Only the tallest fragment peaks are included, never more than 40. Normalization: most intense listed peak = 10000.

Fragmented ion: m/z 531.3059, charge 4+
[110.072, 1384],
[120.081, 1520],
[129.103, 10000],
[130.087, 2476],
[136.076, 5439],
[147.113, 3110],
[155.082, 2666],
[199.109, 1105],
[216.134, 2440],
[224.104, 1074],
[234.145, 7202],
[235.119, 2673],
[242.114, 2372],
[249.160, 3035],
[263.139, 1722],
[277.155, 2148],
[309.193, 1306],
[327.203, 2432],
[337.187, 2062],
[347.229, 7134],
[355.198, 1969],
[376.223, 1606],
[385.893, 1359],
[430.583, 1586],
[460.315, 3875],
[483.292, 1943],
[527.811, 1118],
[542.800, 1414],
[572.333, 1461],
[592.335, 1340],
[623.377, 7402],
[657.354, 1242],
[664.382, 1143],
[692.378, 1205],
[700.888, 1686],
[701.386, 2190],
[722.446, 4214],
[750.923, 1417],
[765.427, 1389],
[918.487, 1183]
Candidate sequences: {"PGSIKPHQKVEAQVYILSK": 0.99}
Modifications: none
Formula: C97H160N26O27
Monoisotopic mass: 2121.1946 Da
Taxon: Homo sapiens
Neutral mass: 2121.194 Da
Residues the ladder does not order: P1-G2, P6-Q13
Interpreted peaks: 129.103 y1-H2O; 623.377 y5; 234.145 y2; 347.229 y3; 136.076 Imm-Y; 722.446 y6; 460.315 y4; 147.113 y1; 249.160 int(YI-CO); 235.119 int(PH); 155.082 b2; 130.087 y1-NH3; 216.134 y2-H2O; 327.203 a4; 242.114 b3; 701.386 b13 2+ M+1; 277.155 int(YI); 337.187 b4-H2O; 355.198 b4; 483.292 b5; 263.139 int(VY); 700.888 b13 2+; 376.223 int(VYI); 110.072 Imm-H; 592.335 b11-H2O 2+; 692.378 b13-NH3 2+; 527.811 b10-H2O 2+; 224.104 b3-H2O

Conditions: The sample was sourced from Homo sapiens. Proteins were cut into peptides with trypsin. Spectra were acquired by HCD fragmentation.